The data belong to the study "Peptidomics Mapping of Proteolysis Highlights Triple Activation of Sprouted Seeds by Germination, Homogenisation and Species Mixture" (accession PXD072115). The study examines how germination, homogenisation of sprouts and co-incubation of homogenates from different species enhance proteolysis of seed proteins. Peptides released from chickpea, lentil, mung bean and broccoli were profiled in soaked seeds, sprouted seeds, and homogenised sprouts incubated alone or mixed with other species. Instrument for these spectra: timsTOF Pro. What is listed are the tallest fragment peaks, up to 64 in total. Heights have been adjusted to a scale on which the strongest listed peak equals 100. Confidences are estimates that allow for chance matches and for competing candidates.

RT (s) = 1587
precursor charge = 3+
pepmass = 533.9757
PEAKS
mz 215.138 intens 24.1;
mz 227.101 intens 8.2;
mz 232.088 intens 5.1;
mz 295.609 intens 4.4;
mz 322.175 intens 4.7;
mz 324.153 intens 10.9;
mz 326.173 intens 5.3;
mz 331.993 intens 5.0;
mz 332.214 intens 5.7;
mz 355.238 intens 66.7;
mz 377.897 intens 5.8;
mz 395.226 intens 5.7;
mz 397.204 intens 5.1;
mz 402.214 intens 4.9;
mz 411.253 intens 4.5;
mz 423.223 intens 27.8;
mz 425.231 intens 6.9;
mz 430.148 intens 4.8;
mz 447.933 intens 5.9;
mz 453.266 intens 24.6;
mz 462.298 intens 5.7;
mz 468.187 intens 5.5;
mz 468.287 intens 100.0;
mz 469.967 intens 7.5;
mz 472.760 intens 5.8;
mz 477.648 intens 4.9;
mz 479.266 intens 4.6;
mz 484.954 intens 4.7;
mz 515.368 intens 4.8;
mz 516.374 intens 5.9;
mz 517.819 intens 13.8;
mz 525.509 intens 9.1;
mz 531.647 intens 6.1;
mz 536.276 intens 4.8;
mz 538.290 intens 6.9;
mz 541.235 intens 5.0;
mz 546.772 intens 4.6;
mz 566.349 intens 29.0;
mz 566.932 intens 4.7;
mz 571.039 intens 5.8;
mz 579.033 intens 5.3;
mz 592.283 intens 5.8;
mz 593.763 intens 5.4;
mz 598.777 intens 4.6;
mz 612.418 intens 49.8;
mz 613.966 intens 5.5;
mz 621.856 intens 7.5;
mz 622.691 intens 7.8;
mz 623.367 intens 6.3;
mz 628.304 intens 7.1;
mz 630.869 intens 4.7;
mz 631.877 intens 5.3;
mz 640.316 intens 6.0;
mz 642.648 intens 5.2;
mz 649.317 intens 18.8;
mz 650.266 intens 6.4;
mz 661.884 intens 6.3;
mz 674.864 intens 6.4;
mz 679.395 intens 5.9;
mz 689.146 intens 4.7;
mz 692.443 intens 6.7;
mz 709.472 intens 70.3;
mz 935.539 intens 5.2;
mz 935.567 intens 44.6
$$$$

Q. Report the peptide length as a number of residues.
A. The peptide has 14 residues.

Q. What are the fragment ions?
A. 215.138 [a2+]; 227.101 [int PE]; 322.175 [b3-H2O+]; 324.153 [int PEP]; 326.173 [int EPV]; 355.238 [y6++]; 423.223 [int PEPV]; 453.266 [y12+++]; 468.287 [y8++]; 515.368 [y4+]; 517.819 [y9++]; 566.349 [y10++]; 612.418 [y5+]; 630.869 [y11++]; 649.317 [int PEPVPE]; 679.395 [y12++]; 692.443 [y6-NH3+]; 709.472 [y6+]; 935.567 [y8+]

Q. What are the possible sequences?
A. ELPEPVPEPPKLVR (confidence 0.99)